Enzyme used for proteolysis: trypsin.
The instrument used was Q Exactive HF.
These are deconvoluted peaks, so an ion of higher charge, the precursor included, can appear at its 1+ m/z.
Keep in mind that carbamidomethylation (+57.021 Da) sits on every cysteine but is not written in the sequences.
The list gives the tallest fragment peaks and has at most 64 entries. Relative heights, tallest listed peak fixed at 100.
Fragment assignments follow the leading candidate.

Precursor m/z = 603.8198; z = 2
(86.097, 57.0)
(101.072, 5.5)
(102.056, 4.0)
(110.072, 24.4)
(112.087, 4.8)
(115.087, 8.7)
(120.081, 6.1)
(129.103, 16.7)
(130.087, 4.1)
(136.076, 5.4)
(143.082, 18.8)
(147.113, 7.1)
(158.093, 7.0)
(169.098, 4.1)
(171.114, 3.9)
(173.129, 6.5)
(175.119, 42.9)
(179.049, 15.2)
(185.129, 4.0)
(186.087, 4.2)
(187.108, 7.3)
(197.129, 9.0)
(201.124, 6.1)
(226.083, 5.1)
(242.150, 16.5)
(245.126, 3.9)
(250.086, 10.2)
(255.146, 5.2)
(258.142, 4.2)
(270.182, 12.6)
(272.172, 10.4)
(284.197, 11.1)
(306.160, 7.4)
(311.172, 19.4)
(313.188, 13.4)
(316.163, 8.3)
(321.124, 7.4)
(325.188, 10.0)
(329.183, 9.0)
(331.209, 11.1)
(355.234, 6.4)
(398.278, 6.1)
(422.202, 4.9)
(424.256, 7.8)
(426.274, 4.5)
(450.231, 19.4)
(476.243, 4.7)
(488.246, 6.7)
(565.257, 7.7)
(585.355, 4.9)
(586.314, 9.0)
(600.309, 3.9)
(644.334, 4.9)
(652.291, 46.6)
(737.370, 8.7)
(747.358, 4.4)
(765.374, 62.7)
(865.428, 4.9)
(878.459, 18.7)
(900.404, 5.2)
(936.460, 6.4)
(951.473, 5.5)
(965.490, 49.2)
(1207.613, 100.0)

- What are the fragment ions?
  175.119 y1, 450.231 y4, 565.257 y5, 652.291 y6, 765.374 y7, 878.459 y8, 965.490 y9, 143.082 b2, 242.150 b3, 329.183 b4, 158.093 y1-NH3, 245.126 y2-NH3, 747.358 y7-H2O, 311.172 b4-H2O, 424.256 b5-H2O, 115.087 a2, 169.098 int(VS-H2O), 171.114 int(AV), 173.129 int(SI-CO), 187.108 int(VS), 201.124 int(SI), 86.097 Imm-L/I, 112.087 Imm-R-NH3

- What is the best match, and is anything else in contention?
  AAVSIISDSTSR [99%]

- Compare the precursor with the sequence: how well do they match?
  Theory gives m/z 603.8199; the error is then -0.1 ppm.